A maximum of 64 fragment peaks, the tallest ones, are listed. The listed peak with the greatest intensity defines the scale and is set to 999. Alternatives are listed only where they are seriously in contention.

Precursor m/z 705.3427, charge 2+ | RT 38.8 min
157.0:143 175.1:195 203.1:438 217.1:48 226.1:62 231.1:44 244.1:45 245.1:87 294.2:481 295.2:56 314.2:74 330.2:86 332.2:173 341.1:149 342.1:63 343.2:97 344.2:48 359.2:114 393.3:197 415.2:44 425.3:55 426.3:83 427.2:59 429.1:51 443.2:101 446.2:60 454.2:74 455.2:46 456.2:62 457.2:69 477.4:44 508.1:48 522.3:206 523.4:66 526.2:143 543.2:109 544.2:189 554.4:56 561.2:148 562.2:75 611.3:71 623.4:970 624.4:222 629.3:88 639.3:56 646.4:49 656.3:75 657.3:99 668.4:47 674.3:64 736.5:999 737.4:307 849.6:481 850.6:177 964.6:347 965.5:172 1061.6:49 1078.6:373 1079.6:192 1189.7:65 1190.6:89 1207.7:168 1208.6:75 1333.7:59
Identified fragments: 294.2 = y2+ +FK, 393.3 = y3+ +V, 522.3 = y4+ +E, 623.4 = y5+ +T, 736.5 = y6+ +I, 849.6 = y7+ +L, 425.3 = y7++, 964.6 = y8+ +D, 1078.6 = y9+ +N, 1207.7 = y10+ +E, 203.1 = b2+ +SD, 332.2 = b3+ +E, 446.2 = b4+ +N, 561.2 = b5+ +D, 674.3 = b6+ +L, 1061.6 = y9-NH3+, 1189.7 = y10-H2O+, 1190.6 = y10-NH3+, 314.2 = b3-H2O+, 429.1 = b4-NH3+, 543.2 = b5-H2O+, 544.2 = b5-NH3+, 656.3 = b6-H2O+, 657.3 = b6-NH3+, 175.1 = a2+, 646.4 = a6+, 523.4 = y4+ M+1, 624.4 = y5+ M+1, 737.4 = y6+ M+1, 850.6 = y7+ M+1, 965.5 = y8+ M+1, 1079.6 = y9+ M+1, 1208.6 = y10+ M+1
Interpretation: SDENDLITEVFK
P(correct): 99%
Modified residues: none
Elemental formula: C61H96N14O24
Share of listed intensity explained: 77%
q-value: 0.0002
Measured neutral mass: 1408.671 Da
Stretches of unproven order: S1-D2, F11-K12

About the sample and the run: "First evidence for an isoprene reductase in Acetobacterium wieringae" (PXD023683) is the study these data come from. Experimental condition: organism: enrichment culture (Acetobacterium wieringae and Comamonas sp.); material: cells; medium: H2/bicarbonate minimal medium; treatment: isoprene; time: 10 days. Cleaved with trypsin. Instrument used: Orbitrap Fusion Lumos. Fragmentation used: HCD. Fragments were measured at unit resolution, so match them within 0.5 m/z.